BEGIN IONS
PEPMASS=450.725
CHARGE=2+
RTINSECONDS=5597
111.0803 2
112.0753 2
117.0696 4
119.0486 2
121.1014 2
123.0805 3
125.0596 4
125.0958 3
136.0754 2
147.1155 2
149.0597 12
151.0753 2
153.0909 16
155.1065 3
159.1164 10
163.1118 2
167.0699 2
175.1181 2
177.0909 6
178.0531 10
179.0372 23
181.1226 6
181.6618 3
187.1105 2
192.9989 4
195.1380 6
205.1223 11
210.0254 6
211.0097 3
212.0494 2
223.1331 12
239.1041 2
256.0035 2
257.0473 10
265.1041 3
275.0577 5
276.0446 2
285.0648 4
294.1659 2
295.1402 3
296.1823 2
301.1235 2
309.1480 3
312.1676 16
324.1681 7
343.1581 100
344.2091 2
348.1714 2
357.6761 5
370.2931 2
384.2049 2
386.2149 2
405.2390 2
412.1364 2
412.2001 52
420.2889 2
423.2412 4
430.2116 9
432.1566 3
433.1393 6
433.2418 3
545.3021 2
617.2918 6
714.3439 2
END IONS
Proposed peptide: VSPPEESR [75%]
Precursor neutral mass: 899.435 Da
Fragment matches:
mz,ion
175.1181,y1
187.1105,b2
309.1480,y5²⁺
357.6761,y6²⁺
617.2918,y5
714.3439,y6

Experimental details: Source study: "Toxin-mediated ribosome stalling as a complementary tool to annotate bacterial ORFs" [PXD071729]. The sample derives from Mycobacterium tuberculosis H37Rv. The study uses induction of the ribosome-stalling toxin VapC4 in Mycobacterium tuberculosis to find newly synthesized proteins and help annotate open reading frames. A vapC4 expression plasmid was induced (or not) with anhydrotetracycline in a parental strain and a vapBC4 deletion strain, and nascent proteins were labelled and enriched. Proteins were digested with trypsin. The instrument was Orbitrap Eclipse.